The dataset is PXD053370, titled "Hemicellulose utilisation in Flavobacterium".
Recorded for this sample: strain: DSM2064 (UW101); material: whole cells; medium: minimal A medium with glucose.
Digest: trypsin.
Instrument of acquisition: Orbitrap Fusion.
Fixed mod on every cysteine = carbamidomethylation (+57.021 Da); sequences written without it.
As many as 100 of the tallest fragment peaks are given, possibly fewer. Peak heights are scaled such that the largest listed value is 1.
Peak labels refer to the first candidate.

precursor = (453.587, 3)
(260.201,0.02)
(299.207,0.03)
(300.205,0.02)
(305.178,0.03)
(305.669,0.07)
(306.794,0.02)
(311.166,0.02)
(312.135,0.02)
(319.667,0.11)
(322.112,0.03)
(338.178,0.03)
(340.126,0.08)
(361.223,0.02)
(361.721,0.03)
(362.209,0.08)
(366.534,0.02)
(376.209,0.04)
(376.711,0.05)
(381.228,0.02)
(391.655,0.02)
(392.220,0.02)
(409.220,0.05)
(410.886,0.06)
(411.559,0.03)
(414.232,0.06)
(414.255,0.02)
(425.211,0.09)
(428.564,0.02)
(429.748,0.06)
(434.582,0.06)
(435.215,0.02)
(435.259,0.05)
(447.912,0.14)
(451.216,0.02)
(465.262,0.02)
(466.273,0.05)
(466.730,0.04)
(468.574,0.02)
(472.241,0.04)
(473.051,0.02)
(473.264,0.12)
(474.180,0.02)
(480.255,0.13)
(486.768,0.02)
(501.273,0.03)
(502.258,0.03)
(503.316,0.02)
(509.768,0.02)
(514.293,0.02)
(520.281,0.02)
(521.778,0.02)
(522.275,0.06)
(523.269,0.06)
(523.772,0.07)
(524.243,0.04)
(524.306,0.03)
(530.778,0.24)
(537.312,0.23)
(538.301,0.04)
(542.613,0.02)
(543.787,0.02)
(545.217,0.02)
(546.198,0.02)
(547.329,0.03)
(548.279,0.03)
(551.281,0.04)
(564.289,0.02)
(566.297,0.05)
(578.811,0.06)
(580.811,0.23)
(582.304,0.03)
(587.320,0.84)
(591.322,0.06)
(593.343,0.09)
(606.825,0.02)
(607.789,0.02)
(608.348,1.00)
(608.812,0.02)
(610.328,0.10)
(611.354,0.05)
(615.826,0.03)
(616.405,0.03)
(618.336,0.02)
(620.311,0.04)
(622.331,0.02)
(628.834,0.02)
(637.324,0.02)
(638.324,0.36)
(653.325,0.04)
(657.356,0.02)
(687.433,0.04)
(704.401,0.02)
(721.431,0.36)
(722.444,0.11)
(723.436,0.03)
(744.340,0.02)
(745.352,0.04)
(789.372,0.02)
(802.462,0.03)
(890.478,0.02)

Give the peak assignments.
608.348 y5 | 587.320 y10(2+) | 721.431 y6 | 638.324 b6 | 530.778 y9(2+) | 537.312 y4 | 447.912 precursor-NH3(3+) | 473.264 y8(2+) | 319.667 b6(2+) | 610.328 a6 | 340.126 int(DSH) | 591.322 y5-NH3 | 578.811 y10-NH3(2+) | 429.748 y7(2+) | 434.582 y11(3+) | 414.232 b4 | 466.273 y3 | 409.220 int(SHIA) | 620.311 b6-H2O | 376.209 b7(2+) | 299.207 b3 | 322.112 int(DSH-H2O) | 521.778 y9-H2O(2+) | 361.223 y6(2+) | 606.825 b11(2+) | 520.281 y4-NH3 | 704.401 y6-NH3

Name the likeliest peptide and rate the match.
GKIDSHIAAYRK (prob. 99%)